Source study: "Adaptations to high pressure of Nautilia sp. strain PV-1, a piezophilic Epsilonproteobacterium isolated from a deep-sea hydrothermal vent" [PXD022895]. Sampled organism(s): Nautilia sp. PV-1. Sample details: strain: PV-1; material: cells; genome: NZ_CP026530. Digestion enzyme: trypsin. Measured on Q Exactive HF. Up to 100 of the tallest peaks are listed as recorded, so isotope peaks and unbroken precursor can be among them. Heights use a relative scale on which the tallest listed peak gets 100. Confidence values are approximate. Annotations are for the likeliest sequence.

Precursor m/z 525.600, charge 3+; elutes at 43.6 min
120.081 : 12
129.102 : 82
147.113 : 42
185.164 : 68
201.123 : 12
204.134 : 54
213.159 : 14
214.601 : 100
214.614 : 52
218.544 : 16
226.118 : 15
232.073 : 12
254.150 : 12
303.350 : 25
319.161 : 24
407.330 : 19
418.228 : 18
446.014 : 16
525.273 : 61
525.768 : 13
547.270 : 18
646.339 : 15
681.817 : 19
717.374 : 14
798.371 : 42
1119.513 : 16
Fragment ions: 129.10 y1-H2O, 185.16 a2, 204.13 y2, 147.11 y1, 319.16 y3, 681.82 y13^2, 547.27 y5, 418.23 y4, 1119.51 y11, 646.34 y6, 717.37 y7, 213.16 b2, 232.07 AC(cam) internal
What it could be:
#1 IVDKNGAC(cam)AVEVDGK (99%)
Modified residues: carbamidomethylation on C8 | Share of listed intensity explained: 50% | Cleavages seen: 9 of 14 | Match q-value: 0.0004 | Protein match: Chaperone protein DnaK (dnaK, B9L8Z0) | Protein positions: 93-107 | Measured neutral mass: 1573.778 Da | Residues whose order the peaks leave open: I1-V2, D3-K4, N5-C8